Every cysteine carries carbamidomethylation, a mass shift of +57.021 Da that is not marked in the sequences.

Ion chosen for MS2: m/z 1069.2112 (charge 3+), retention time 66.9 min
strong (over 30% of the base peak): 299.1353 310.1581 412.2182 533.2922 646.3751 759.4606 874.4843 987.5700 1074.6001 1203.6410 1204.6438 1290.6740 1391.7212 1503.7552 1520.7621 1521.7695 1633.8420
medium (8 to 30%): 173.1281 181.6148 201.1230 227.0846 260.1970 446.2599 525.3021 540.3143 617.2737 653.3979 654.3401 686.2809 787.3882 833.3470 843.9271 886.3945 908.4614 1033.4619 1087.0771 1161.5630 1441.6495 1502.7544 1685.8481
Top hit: LSSEDK(+226.08)FKPSNLLETSESLDLLSGEIK
Assignment confidence: 0.90
Not ruled out: none close
Molecular formula: C140H229N33O50S | Monoisotopic mass: 3204.6112 Da | Precursor error: +0.2 ppm | Bonds covered: 17 of 26 | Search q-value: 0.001 | Neutral mass: 3204.612 Da
Labelled peaks: 533.29 y5 | 1074.60 y10 | 1521.77 y14 13C | 1391.72 y13 | 1290.67 y12 | 874.48 y8 | 1520.76 y14 | 1204.64 y11 13C | 1203.64 y11 | 759.46 y7 | 412.22 int. PSNL | 646.38 y6 | 987.57 y9 | 299.14 int. PSN | 1633.84 y15 | 1503.76 y14-H2O 13C | 1033.46 b7 | 1502.75 y14-H2O | 446.26 y4 | 1087.08 y20²⁺ | 173.13 a2 | 1161.56 b8 | 201.12 b2 | 886.39 b6 | 260.20 y2 | 617.27 int. DK(+226.08)F | 686.28 int. SEDK(+226.08) | 654.34 int. PSNLLE | 525.30 int. PSNLL | 1685.85 b13

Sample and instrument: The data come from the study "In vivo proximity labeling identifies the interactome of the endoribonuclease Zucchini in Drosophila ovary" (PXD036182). The sample material stems from Drosophila melanogaster. Sample details: material: ovary; extract: streptavidin-enriched biotinylated peptides. Cleaved with trypsin. The fragmentation method was HCD, and the measurements were made on Orbitrap Eclipse.